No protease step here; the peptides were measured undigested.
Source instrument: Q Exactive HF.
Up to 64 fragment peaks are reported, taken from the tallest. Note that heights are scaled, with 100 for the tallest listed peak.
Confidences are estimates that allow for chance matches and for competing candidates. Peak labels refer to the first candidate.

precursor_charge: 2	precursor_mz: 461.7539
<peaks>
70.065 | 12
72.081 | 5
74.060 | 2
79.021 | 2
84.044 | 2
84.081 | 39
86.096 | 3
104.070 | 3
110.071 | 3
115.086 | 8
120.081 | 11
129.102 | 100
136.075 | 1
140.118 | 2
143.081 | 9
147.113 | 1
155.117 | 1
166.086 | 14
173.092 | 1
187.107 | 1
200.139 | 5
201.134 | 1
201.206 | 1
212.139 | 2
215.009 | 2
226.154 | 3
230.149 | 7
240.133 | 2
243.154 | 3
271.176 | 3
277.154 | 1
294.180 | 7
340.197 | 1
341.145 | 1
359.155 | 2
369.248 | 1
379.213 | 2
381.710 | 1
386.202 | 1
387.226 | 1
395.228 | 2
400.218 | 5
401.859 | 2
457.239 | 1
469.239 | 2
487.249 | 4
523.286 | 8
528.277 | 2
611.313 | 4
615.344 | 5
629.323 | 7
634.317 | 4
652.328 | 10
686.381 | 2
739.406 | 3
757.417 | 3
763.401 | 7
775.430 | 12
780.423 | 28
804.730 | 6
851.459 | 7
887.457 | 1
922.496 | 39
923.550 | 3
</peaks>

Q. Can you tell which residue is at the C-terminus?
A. Phenylalanine [F].

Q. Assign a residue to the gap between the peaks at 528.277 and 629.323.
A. Observed difference: 101.046. Matching residue: threonine (T). Residue mass: 101.048.

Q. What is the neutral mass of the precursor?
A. 921.493 Da = 2 × (m/z − 1.00728).

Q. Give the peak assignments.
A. [(166.086, "y1 +F"), (294.180, "y2 +K"), (395.228, "y3 +T"), (523.286, "y5 +GA"), (652.328, "y6 +E"), (780.423, "y7 +K"), (851.459, "y8 +A"), (143.081, "b2 +AA"), (271.176, "b3 +K"), (400.218, "b4 +E"), (457.239, "b5 +G"), (528.277, "b6 +A"), (629.323, "b7 +T"), (757.417, "b8 +K"), (379.213, "b8++"), (277.154, "y2-NH3"), (634.317, "y6-H2O"), (763.401, "y7-NH3"), (381.710, "y7-H2O++"), (611.313, "b7-H2O"), (739.406, "b8-H2O"), (115.086, "a2"), (922.496, "precursor"), (359.155, "int(EGAT)"), (386.202, "int(AKEG)"), (74.060, "Imm-T"), (84.044, "Imm-E-H2O"), (84.081, "Imm-K-NH3"), (120.081, "Imm-F")]

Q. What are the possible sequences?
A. AAKEGATKF (prob. 99%)